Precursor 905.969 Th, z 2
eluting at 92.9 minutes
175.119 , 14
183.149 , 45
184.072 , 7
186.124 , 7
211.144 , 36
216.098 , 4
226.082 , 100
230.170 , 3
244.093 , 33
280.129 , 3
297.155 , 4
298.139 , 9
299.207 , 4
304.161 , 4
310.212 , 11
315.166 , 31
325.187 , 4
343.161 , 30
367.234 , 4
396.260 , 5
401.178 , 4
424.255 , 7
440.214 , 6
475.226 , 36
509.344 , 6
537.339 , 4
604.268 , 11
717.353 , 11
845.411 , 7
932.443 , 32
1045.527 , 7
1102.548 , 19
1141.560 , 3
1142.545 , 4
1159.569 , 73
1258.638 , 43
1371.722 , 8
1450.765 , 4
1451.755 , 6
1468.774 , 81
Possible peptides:
* (+42.01)-SNVPIVGGISQLEGNER | firm, 99%
Formula: C76H127N23O28
Matched intensity: 93%
Bonds covered: 14 of 16
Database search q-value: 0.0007
Species: Drosophila melanogaster
Measured neutral mass: 1809.923 Da
Order not shown by the fragments: S1-N2, G14-N15
Ion assignments:
175.119 , 14 (y1)
183.149 , 45 (PI-CO internal)
184.072 , 7 (unknown)
186.124 , 7 (unknown)
211.144 , 36 (PI internal)
216.098 , 4 (a2)
226.082 , 100 (b2-H2O)
230.170 , 3 (unknown)
244.093 , 33 (b2)
280.129 , 3 (unknown)
297.155 , 4 (unknown)
298.139 , 9 (unknown)
299.207 , 4 (unknown)
304.161 , 4 (y2)
310.212 , 11 (VPI internal)
315.166 , 31 (a3)
325.187 , 4 (unknown)
343.161 , 30 (b3)
367.234 , 4 (PIVG internal)
396.260 , 5 (unknown)
401.178 , 4 (y3-NH3)
424.255 , 7 (NVPI internal)
440.214 , 6 (b4)
475.226 , 36 (y4)
509.344 , 6 (unknown)
537.339 , 4 (PIVGGI internal)
604.268 , 11 (y5)
717.353 , 11 (y6)
845.411 , 7 (y7)
932.443 , 32 (y8)
1045.527 , 7 (y9)
1102.548 , 19 (y10)
1141.560 , 3 (y11-H2O)
1142.545 , 4 (y11-NH3)
1159.569 , 73 (y11)
1258.638 , 43 (y12)
1371.722 , 8 (y13)
1450.765 , 4 (y14-H2O)
1451.755 , 6 (y14-NH3)
1468.774 , 81 (y14)

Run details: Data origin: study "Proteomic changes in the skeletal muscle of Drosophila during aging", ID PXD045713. Source organism: Drosophila melanogaster. Experimental condition: run type: fraction series; strain: w1118; material: thorax (skeletal muscle), male; mixed conditions: age 1 week and 8 weeks; fraction: 7. Peptides were generated by digestion with trypsin. MS instrument: Orbitrap Fusion | fragmentation: HCD.